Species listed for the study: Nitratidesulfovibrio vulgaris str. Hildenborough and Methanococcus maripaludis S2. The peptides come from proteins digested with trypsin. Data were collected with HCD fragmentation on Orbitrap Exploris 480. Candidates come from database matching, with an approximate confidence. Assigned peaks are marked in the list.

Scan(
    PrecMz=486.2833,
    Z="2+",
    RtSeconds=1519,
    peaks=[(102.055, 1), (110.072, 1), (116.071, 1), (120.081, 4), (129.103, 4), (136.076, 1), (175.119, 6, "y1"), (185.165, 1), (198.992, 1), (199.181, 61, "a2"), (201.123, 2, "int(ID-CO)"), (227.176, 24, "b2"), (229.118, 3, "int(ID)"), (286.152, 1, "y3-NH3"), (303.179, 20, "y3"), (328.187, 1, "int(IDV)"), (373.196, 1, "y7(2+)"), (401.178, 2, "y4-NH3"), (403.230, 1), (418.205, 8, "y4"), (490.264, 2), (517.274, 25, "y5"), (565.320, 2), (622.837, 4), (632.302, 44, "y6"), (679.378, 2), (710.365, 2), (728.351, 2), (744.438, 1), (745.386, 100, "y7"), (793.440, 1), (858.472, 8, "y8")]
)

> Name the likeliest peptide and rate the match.
LIIDVDGAR [0.99]